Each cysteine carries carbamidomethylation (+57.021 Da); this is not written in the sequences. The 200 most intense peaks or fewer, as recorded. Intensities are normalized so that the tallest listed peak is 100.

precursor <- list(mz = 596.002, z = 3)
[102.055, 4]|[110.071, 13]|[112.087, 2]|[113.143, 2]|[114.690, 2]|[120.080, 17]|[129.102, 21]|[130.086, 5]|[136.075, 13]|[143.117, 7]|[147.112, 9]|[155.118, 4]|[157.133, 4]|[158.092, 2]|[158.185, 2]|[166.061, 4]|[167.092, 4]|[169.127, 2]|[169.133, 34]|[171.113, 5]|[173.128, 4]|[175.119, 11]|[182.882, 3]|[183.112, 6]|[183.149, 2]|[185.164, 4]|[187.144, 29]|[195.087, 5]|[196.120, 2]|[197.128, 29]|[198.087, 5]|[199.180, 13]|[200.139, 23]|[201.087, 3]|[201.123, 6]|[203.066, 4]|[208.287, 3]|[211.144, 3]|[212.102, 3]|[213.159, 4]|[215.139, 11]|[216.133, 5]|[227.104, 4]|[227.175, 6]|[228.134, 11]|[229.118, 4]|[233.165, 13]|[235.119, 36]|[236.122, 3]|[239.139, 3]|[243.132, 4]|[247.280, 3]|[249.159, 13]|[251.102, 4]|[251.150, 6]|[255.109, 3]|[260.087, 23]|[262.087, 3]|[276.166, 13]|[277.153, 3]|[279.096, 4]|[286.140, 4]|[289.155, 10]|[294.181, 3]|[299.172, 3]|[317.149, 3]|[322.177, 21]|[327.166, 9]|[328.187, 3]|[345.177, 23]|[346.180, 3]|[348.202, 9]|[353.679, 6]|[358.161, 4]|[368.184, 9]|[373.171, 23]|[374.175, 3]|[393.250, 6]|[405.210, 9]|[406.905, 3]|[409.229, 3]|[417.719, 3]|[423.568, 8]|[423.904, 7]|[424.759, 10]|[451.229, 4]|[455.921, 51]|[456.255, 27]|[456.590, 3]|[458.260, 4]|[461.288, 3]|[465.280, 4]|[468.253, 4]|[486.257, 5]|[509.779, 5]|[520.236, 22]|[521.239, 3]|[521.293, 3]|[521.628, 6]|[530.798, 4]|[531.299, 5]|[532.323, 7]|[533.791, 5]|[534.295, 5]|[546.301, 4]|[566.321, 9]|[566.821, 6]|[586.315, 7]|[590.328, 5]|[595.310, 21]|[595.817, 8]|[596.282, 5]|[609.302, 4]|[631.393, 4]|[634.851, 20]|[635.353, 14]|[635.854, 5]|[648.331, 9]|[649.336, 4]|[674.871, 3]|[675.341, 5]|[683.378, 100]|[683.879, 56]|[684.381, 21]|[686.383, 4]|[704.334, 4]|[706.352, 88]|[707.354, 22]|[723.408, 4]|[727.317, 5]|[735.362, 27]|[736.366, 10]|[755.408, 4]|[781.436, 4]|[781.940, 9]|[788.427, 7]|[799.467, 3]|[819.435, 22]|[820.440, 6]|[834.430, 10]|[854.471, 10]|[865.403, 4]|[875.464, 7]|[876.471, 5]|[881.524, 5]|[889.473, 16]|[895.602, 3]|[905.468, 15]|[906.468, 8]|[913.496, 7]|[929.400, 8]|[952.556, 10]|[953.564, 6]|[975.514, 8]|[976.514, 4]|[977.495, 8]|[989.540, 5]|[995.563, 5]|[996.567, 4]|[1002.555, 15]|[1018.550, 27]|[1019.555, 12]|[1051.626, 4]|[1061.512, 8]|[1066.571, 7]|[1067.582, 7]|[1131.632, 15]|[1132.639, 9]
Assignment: (pyro)-QLPVPHILAVSKDETR (confidence 0.99)
Molecular formula: C80H132N22O24
Theoretical neutral mass: 1784.9785 Da
Bond coverage: 14 of 15
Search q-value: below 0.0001
Neutral mass: 1784.984 Da
Matched peaks: 102.055 Imm-E, 110.071 Imm-H, 112.087 Imm-R-NH3, 158.092 y1-NH3, 175.119 y1, 197.128 a2, 276.166 y2, 294.181 a3, 322.177 b3, 348.202 internal-PHI, 368.184 y6^2, 373.171 internal-KDE, 374.175 internal-KDE M+1, 405.210 y3, 417.719 y7^2, 461.288 internal-PHIL, 509.779 y9^2, 520.236 y4, 521.239 y4 M+1, 521.293 y14^3, 521.628 y14^3 M+1, 532.323 internal-PHILA, 566.321 y10^2, 566.821 y10^2 M+1, 590.328 precursor-NH3^3, 631.393 internal-PHILAV, 634.851 y11^2, 635.353 y11^2 M+1, 635.854 y11^2 M+2, 648.331 y5, 649.336 y5 M+1, 683.378 y12^2, 683.879 y12^2 M+1, 684.381 y12^2 M+2, 735.362 y6, 736.366 y6 M+1, 781.436 y14^2, 834.430 y7, 881.524 b8, 905.468 y8, 906.468 y8 M+1, 952.556 b9, 953.564 b9 M+1, 1018.550 y9, 1019.555 y9 M+1, 1051.626 b10, 1131.632 y10, 1132.639 y10 M+1

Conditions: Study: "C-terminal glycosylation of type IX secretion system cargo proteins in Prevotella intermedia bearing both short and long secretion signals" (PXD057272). Sample species: Prevotella intermedia ATCC 25611 = DSM 20706. Digest: trypsin. For these measurements the instrument was Orbitrap Fusion Lumos.